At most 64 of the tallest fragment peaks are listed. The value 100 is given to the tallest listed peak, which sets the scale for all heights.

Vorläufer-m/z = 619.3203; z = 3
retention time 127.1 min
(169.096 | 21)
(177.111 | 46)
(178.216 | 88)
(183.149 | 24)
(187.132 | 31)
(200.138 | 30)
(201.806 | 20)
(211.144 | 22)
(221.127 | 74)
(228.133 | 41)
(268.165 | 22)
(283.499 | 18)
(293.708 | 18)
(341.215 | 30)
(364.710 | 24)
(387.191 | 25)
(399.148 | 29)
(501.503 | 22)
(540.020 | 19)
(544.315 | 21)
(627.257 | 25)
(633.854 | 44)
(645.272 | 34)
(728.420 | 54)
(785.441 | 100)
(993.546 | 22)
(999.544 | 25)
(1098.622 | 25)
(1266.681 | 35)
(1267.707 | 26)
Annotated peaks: int(LGP) (268.17); y(6)^2+ (364.71); y(3)-H2O (387.19); b(4)-H2O (399.15); b(6)-H2O (627.26); b(6) (645.27); y(6) (728.42); y(7) (785.44); y(10) (1098.62)
Candidate: EADTVELAELGPLLEEK
P(correct): 0.90
Close rivals: -
Modified residues: none
Monoisotopic mass: 1854.9462 Da
Bond coverage: 4 of 16
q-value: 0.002
Protein match: Adiponectin receptor protein 1 (ADIPOR1, Q96A54)
Protein positions: 21-37
Neutral mass: 1854.939 Da

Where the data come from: This one is from Homo sapiens. Label-free quantitative proteomics of organelle (mitochondria)-enriched fractions of retinal pigment epithelium from human donor eyes, comparing donors without AMD (Minnesota Grading System stage 1) with donors with early AMD (stage 2). The aim is to find dysregulation of the RPE mitochondrial proteome during the transition from healthy aging to early AMD. Digested with trypsin. Instrument = Orbitrap Fusion Lumos.